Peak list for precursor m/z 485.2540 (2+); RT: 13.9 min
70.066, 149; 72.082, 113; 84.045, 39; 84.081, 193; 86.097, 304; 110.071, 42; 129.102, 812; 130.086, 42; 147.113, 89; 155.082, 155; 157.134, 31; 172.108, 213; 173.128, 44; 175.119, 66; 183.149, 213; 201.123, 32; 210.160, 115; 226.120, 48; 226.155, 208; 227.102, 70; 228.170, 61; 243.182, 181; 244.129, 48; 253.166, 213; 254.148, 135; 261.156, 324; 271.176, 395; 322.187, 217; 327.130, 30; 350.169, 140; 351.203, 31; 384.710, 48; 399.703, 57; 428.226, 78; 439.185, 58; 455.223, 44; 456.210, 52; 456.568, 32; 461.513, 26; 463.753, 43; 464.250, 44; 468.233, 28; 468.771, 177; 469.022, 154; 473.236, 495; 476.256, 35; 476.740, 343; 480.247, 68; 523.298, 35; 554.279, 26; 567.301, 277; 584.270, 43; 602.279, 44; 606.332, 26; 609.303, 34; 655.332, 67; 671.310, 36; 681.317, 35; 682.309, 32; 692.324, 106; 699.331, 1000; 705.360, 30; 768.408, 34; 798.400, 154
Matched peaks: immonium P (70.066); immonium V (72.082); immonium E-H2O (84.045); immonium K-NH3 (84.081); y1-H2O (129.102); y1-NH3 (130.086); y1 (147.113); b1 (172.108); internal PE (227.102); a2 (243.182); y2-NH3 (244.129); b2-H2O (253.166); b2-NH3 (254.148); y2 (261.156); b2 (271.176); internal PDN (327.130); y6^2 (350.169); b3-NH3 (351.203); y7^2 (399.703); internal PEPD (439.185); y4-H2O (455.223); y4-NH3 (456.210); y4 (473.236); parent-NH3^2 (476.740); b4-NH3 (480.247); y5-H2O (584.270); y5 (602.279); y6-H2O (681.317); y6-NH3 (682.309); b6-NH3 (692.324); y6 (699.331); y7 (798.400)
Putative peptide: (carb)-KVPEPDNK (prob. 0.99)
Chemical formula: C41H68N12O15
Theoretical neutral mass: 968.4927 Da
Error: +0.8 ppm
Protein match: DNA topoisomerase 1 (TOP1, P11387)
Taxon: Homo sapiens

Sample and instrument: Species sampled: Homo sapiens. Experimental condition: strain: U2OS; treatment: untreated; time: 0 h; extract: His10-SUMO-2 conjugate purification (denaturing). Digestion: trypsin. Precursor fragmentation: HCD.